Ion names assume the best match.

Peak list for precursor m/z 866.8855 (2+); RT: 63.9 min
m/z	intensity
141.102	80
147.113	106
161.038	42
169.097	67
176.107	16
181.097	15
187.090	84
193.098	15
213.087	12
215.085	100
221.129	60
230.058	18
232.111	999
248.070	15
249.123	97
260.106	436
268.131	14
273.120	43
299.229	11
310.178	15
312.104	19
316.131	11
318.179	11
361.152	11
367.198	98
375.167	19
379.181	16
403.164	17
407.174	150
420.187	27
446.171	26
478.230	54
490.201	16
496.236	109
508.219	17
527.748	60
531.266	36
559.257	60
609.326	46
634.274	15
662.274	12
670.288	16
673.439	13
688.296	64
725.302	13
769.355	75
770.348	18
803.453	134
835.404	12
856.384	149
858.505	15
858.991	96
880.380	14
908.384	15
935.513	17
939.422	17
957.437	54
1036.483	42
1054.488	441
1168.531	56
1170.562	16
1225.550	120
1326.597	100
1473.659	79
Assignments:
m/z 147.113: y1
m/z 221.129: FT-CO internal
m/z 230.058: SC[+57.0215]-H2O internal
m/z 232.111: a2
m/z 248.070: SC[+57.0215] internal
m/z 249.123: FT internal
m/z 260.106: b2
m/z 273.120: TGN internal
m/z 310.178: y2
m/z 361.152: SC[+57.0215]I internal
m/z 367.198: y3
m/z 379.181: a3
m/z 403.164: C[+57.0215]IE internal
m/z 407.174: b3
m/z 420.187: y7-NH3^2
m/z 446.171: PTSC[+57.0215] internal
m/z 478.230: y4-H2O
m/z 496.236: y4
m/z 508.219: b4
m/z 527.748: y9^2
m/z 559.257: PTSC[+57.0215]I internal
m/z 609.326: y5
m/z 688.296: PTSC[+57.0215]IE internal
m/z 769.355: y6
m/z 856.384: y7
m/z 939.422: y8-H2O
m/z 957.437: y8
m/z 1036.483: y9-H2O
m/z 1054.488: y9
m/z 1168.531: y10
m/z 1225.550: y11
m/z 1326.597: y12
m/z 1473.659: y13
Candidates:
1. C[+57.0215]VFTGNPTSC[+57.0215]IEGYK, 99%
Molecular formula: C74H113N19O25S2
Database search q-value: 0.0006
Protein match: Uncharacterized protein (LOC102148236, A0A9L0RG39)
Protein positions: 97-111
Taxon: Equus caballus
Measured neutral mass: 1731.756 Da
Termini: one end was not made by the enzyme

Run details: The sample was sourced from Equus caballus. Digestion of the proteins employed trypsin. Fragmentation by HCD.